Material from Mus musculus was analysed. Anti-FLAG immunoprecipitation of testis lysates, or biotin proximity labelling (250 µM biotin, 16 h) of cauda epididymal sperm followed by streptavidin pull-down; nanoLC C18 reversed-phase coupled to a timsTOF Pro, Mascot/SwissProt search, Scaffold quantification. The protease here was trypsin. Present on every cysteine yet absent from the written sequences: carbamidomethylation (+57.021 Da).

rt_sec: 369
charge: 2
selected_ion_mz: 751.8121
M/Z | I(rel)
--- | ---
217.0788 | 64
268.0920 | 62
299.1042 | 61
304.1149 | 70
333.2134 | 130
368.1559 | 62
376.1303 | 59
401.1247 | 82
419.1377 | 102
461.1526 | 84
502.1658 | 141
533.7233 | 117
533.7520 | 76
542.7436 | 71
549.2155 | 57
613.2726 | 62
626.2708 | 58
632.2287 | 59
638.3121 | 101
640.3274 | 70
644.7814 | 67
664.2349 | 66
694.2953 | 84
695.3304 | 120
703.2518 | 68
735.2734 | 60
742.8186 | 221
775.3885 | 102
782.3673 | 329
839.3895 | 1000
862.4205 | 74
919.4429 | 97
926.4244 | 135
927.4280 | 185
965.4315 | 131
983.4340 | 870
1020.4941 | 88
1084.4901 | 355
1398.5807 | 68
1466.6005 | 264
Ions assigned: y3 +VSK = 333.2134, y6 +ASM(+15.99) = 638.3121, y7 +G = 695.3304, y8 +S = 782.3673, y9 +G = 839.3895, y10 +S = 926.4244, y11 +G = 983.4340, y12 +T = 1084.4901, y12(2+) = 542.7436, y15(2+) +TDS = 694.2953, b2 +DT = 217.0788, b4 +DS = 419.1377, b7 +TGS = 664.2349, y9-CH4SO = 775.3885, y10-CH4SO = 862.4205, y11-CH4SO = 919.4429, y11-H2O = 965.4315, y12-H2O(2+) = 533.7520, b4-H2O = 401.1247, b5-H2O = 502.1658, b8-H2O = 703.2518, a3 = 304.1149, precursor-H2O(2+) = 742.8186
Top hit: DTDSTGSGSGASM(+15.99)VSK (confident)
Modified residues: oxidation on M13 | Calculated monoisotopic mass: 1501.6202 Da | Explained intensity: 75% | Bond coverage: 10 of 15 | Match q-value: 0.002 | Protein match: Cylicin-1 (Cylc1, A0A1B0GR13) | Taxon: Mus musculus | Order taken from the database: D3-S4, A11-M13, V14-K16